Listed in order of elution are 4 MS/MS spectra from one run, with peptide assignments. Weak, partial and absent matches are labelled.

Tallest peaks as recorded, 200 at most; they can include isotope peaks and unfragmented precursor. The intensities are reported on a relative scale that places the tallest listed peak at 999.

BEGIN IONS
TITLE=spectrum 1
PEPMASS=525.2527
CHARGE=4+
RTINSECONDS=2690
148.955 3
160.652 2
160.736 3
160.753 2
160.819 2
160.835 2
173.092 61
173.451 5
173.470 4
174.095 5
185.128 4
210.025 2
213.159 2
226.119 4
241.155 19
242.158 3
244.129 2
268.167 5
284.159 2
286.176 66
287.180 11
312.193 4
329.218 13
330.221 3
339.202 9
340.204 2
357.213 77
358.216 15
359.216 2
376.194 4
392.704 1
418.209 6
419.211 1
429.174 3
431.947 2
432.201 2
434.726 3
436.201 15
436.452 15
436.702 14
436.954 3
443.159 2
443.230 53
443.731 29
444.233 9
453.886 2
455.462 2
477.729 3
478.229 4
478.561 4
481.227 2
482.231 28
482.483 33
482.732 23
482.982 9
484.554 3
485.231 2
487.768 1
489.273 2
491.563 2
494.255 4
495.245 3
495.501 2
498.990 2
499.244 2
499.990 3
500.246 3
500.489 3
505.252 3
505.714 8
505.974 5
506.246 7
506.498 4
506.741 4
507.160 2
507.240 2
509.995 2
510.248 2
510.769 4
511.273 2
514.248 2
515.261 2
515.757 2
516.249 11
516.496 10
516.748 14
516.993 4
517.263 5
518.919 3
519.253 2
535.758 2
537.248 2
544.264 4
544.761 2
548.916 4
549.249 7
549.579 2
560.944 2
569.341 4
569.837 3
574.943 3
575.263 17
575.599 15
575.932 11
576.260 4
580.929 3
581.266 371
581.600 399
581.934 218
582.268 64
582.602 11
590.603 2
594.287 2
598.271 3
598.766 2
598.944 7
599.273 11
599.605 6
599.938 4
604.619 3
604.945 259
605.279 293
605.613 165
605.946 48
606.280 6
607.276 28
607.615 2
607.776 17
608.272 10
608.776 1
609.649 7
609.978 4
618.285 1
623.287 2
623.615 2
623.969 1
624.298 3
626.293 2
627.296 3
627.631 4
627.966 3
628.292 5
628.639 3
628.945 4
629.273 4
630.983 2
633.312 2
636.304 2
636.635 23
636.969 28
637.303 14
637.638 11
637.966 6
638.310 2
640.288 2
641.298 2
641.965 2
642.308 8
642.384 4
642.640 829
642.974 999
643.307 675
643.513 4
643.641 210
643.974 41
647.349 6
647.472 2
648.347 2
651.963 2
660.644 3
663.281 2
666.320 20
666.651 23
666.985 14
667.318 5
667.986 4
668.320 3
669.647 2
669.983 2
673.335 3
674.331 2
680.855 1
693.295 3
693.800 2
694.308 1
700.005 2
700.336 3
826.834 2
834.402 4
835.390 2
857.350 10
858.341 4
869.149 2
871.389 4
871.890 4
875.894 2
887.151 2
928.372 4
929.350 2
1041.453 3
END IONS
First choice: no peptide assigned

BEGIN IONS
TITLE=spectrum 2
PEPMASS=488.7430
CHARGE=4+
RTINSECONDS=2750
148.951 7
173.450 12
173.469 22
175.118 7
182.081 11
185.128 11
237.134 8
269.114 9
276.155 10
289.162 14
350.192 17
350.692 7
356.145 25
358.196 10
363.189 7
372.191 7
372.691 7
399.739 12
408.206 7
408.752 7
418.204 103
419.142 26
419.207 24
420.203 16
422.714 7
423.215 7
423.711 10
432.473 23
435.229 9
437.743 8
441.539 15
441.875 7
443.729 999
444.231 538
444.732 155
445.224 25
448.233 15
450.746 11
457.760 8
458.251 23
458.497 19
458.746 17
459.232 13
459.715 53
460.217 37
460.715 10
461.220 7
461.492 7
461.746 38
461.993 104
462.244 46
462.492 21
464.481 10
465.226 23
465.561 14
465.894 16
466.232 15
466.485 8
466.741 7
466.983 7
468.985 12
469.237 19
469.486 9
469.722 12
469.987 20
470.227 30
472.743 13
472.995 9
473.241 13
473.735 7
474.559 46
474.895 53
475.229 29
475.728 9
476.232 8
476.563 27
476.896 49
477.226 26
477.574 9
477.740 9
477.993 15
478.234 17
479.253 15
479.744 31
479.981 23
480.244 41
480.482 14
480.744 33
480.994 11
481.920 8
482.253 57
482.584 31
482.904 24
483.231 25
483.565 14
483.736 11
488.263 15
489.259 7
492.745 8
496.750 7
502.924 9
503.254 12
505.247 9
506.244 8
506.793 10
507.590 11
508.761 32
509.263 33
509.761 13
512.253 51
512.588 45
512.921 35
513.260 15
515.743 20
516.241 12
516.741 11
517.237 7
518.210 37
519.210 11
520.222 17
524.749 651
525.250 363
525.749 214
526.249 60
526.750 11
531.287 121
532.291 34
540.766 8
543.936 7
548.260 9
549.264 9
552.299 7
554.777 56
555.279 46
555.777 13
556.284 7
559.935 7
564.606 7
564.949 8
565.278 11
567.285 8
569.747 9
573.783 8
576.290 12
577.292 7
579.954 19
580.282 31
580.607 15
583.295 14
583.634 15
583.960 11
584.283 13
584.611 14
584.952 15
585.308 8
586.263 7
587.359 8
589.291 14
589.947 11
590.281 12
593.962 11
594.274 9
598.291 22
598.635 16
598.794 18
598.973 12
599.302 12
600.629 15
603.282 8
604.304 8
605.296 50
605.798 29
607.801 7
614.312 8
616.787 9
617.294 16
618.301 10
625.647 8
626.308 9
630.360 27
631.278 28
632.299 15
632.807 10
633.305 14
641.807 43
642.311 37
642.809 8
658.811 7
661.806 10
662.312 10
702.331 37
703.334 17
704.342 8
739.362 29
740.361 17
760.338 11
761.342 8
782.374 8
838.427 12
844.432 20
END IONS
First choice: no reliable match

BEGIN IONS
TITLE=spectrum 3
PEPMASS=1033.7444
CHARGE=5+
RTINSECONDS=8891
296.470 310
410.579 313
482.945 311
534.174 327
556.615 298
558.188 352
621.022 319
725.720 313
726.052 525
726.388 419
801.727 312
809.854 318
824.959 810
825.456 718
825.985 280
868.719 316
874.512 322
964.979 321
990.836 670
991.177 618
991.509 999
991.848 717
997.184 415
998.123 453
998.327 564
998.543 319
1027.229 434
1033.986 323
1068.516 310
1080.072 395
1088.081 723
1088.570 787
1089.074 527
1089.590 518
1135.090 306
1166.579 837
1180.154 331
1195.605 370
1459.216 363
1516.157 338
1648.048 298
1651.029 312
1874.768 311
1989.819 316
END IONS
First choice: unidentified

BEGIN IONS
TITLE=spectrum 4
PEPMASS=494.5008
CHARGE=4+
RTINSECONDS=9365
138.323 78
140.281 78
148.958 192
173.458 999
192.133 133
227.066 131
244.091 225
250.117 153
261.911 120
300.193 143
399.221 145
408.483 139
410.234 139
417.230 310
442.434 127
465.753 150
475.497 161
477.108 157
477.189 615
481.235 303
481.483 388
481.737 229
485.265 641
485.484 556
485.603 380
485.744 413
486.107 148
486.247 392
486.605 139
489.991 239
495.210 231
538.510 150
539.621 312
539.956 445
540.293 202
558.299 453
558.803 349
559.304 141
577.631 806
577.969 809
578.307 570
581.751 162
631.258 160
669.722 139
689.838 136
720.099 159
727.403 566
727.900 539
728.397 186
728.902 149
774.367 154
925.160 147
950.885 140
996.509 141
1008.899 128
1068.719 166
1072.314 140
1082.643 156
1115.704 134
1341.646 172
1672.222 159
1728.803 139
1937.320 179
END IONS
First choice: none found

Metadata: The sample under study is from Mus musculus. The peptides result from digestion with trypsin. Mass spectrometer LTQ Orbitrap Elite, fragmentation CID.